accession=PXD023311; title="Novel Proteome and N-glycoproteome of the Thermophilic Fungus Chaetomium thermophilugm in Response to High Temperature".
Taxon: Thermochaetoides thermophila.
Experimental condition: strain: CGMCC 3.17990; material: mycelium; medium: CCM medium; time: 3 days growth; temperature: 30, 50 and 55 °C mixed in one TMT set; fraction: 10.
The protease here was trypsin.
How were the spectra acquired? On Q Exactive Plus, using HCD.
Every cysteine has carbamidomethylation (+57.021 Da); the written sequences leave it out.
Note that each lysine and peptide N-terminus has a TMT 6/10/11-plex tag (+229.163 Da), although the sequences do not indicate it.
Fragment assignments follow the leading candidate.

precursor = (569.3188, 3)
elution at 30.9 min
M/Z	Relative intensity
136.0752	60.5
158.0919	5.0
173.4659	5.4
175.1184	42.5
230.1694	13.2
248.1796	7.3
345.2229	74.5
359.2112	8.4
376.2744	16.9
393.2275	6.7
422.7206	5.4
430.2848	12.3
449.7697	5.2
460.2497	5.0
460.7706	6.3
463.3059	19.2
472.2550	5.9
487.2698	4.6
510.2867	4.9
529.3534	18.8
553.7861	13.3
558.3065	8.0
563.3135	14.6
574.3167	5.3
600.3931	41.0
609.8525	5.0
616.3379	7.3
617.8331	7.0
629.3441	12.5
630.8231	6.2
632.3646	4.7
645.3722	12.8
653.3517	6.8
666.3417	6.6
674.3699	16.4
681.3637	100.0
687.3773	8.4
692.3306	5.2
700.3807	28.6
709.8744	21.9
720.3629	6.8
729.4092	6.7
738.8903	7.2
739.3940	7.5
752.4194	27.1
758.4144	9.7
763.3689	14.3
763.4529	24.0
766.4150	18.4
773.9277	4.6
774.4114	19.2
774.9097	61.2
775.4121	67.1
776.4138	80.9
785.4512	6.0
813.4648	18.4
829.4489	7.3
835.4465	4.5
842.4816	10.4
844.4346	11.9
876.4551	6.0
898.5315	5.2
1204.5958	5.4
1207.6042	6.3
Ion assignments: none
Ranking: no confident match
Neutral mass: 1704.935 Da